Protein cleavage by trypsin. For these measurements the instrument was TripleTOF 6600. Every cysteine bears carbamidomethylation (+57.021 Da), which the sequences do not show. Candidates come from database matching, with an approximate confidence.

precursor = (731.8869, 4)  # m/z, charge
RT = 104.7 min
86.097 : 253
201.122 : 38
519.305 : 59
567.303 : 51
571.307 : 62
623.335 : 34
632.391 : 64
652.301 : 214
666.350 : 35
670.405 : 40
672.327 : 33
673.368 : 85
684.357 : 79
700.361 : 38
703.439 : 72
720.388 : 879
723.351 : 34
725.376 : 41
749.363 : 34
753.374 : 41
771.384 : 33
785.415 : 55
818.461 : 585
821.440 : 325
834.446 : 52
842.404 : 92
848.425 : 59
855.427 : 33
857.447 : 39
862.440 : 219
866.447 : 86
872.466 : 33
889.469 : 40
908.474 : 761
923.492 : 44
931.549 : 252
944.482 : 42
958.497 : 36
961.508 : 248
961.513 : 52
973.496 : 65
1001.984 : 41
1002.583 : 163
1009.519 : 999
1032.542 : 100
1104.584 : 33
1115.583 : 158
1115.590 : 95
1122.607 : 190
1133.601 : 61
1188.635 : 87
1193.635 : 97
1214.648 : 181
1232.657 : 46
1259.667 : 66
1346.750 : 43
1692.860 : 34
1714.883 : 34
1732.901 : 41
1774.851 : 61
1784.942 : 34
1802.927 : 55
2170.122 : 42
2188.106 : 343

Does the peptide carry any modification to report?
No, there is none to report.

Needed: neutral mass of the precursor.
2923.518 Da = 4 × (m/z − 1.00728).

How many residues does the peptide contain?
Length: 28 residues.

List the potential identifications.
LAESHNPLVATVLAEDAALTSTPEAYLK (very high, 99%)

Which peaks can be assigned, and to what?
y9 = 1009.519; y6 = 720.388; y8 = 908.474; b22-NH3 = 2188.106; y7 = 821.440; imm. L/I = 86.097; b9 = 961.508; b8 = 862.440; b6 = 652.301; y10 = 1122.607; b12-H2O = 1214.648; b11-H2O = 1115.583; b10 = 1032.542; y11 = 1193.635; b17²⁺ = 866.447; b13²⁺ = 673.368; y19-H2O²⁺ = 973.496; b11 = 1133.601; b18 = 1802.927; a8 = 834.446; b11²⁺ = 567.303; b12 = 1232.657; b9-NH3 = 944.482; b17-H2O²⁺ = 857.447; internal TV = 201.122; b19²⁺ = 958.497; y16 = 1692.860; b17-NH3 = 1714.883; b18-H2O = 1784.942; y5 = 623.335; b7 = 749.363; y10-H2O = 1104.584

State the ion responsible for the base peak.
At m/z 1009.519 the ion is y9, which denotes the last 9 residues (TSTPEAYLK), charge 1+.

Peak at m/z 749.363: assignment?
The m/z 749.363 peak is b7, meaning the first 7 residues (LAESHNP), charge 1+.

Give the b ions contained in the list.
b6, b7, b8, b9, b10, b11, b12, b13, b17, b18 and b19.

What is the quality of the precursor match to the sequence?
The m/z calculates to 731.8867, so the error is +0.2 ppm.